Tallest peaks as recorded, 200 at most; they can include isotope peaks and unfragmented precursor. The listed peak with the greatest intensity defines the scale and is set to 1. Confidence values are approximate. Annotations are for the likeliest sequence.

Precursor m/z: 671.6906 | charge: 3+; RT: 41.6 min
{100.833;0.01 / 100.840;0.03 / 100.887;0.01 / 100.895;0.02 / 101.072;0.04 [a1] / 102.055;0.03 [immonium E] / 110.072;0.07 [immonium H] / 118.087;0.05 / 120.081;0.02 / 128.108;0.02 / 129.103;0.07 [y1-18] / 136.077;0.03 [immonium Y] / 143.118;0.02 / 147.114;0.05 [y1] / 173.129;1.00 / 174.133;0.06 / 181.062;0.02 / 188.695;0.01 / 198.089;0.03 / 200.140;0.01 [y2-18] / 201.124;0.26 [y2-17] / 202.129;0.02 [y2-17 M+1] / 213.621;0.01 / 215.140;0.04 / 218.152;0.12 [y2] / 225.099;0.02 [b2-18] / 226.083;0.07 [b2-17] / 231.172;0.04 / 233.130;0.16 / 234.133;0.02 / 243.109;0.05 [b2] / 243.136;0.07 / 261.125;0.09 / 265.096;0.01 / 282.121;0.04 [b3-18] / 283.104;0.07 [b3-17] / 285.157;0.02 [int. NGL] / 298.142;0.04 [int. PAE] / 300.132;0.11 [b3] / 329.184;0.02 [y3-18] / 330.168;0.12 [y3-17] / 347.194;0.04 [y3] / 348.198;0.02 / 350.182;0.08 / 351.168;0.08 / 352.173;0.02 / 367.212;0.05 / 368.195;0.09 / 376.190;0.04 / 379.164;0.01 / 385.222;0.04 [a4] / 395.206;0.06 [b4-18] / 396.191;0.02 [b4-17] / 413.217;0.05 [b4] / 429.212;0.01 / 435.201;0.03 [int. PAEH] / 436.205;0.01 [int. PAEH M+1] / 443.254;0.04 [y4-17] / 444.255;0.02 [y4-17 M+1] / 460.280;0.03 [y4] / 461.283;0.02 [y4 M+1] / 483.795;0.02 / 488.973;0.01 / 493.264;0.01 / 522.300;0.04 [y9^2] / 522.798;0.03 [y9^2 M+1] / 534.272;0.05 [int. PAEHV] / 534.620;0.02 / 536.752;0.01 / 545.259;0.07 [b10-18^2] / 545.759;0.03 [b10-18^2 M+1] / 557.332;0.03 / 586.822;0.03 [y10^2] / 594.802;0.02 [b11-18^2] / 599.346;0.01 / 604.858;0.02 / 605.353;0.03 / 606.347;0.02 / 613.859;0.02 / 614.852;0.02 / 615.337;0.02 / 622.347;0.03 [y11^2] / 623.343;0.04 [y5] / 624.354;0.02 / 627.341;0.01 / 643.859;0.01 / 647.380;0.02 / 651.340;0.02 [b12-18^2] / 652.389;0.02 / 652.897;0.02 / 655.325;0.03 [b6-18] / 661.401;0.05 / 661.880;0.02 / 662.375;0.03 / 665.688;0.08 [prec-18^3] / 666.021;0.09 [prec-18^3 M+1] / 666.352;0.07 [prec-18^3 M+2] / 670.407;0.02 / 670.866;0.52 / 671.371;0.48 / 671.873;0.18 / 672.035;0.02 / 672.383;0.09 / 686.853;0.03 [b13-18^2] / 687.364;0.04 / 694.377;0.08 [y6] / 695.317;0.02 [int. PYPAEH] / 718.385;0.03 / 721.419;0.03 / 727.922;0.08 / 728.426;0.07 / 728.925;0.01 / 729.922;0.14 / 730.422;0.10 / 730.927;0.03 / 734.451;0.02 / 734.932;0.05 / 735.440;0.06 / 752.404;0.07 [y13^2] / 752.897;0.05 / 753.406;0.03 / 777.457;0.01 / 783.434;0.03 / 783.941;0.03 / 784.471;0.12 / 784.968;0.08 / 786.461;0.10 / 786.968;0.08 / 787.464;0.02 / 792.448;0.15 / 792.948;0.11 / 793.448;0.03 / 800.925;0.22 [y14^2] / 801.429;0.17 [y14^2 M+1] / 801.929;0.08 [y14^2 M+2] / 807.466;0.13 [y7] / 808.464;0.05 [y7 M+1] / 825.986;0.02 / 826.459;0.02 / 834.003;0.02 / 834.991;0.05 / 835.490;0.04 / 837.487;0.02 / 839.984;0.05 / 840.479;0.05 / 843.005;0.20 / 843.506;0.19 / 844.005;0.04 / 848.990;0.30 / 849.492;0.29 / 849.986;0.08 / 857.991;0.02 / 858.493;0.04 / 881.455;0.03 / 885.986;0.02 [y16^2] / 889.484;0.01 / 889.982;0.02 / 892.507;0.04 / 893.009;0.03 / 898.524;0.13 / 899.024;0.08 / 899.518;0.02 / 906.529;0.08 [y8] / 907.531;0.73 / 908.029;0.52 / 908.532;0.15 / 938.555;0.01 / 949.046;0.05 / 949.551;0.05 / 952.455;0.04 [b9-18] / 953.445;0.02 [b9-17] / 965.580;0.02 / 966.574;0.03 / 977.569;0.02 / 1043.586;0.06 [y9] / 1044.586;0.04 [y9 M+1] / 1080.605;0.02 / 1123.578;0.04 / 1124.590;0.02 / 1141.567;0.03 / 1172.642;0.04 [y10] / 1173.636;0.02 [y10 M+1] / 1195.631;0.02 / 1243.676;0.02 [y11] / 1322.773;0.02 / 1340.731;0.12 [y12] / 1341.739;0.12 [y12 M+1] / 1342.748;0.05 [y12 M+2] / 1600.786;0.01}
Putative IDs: {"QNGLPYPAEHVLAYLEAK": "confident"}
Share of listed intensity explained: 30%; Backbone bonds with an ion: 16 of 17; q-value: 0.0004; Source protein: NADH-FMN oxidoreductase RutF, flavin reductase (DIM6/NTAB) family (SAMN02745219_01641, A0A1M6G5Z1); Protein positions: 99-116; Specificity: one end was not made by the enzyme; Order not fixed by the main ion series: Q1-N2

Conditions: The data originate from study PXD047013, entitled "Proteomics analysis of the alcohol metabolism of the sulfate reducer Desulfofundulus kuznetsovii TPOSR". The biological source of the sample is Desulfofundulus sp. TPOSR. Sample details: strain: TPOSR (DSM 110707); genome: GCF_011393055.1; material: cells; treatment: methanol (20 mM) as electron donor; time: mid-exponential phase. The peptides result from digestion with trypsin. The instrument in this experiment was Orbitrap Exploris 480; ions were fragmented by HCD.